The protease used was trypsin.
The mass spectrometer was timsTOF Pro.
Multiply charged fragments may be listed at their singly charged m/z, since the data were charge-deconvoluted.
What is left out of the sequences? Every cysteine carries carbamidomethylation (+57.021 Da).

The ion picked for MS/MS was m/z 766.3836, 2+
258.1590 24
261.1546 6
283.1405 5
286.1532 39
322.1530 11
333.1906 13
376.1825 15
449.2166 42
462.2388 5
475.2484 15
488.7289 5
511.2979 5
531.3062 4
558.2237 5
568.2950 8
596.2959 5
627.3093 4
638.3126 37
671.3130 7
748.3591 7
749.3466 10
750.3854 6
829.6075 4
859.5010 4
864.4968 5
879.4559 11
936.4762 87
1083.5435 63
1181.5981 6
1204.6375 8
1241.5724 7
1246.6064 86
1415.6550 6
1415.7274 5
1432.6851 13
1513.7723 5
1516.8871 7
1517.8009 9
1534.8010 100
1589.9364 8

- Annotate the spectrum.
  261.1546 (y2); 376.1825 (y3); 475.2484 (y4); 638.3126 (y5); 879.4559 (y7); 936.4762 (y8); 1083.5435 (y9); 1246.6064 (y10); 1432.6851 (y11); 286.1532 (b2); 449.2166 (b3); 748.3591 (y6-H2O); 749.3466 (y6-NH3); 1415.6550 (y11-NH3); 258.1590 (a2)

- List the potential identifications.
  VWYFGLQYVDNK, 99%

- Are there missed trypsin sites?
  No missed cleavages.

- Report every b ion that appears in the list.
  b2 and b3.

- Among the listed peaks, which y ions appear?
  y2, y3, y4, y5, y7, y8, y9, y10 and y11.

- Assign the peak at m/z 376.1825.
  For m/z 376.1825, the assignment is y3: the last 3 residues (DNK), charge 1+.